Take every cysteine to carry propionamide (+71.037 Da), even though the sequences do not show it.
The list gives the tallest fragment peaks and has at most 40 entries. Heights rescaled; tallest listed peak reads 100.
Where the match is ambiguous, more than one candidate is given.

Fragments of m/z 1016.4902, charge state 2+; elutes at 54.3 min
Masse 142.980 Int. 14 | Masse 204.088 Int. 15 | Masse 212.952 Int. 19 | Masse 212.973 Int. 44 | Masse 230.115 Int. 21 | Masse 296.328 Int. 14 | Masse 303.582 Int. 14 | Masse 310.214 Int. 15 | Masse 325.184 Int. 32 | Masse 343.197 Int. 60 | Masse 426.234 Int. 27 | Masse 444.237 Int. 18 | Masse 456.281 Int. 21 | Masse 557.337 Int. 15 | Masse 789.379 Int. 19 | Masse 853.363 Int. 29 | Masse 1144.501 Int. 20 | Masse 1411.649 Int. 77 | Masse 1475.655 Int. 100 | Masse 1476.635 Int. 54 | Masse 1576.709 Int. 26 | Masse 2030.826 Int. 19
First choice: ITQLTPFSGYAGGM[+15.9949]SQTEK (90%)
Calculated monoisotopic mass: 2030.9619 Da | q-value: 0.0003 | Organism: Bos taurus
Peak annotations: 230.12 [TQ internal], 325.18 [b3-H2O], 343.20 [b3], 456.28 [b4], 557.34 [b5], 789.38 [y8-CH4SO], 853.36 [y8], 1144.50 [y11], 1411.65 [y14-CH4SO], 1475.66 [y14], 1576.71 [y15]

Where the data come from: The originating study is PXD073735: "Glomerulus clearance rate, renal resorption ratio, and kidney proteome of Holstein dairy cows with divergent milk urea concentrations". organism=Bos taurus. Conditions of this sample: strain: German Holstein; material: kidney cortex and medulla; medium: total mixed ration, 15% crude protein. The proteins had been digested by trypsin. Instrument: Q Exactive HF.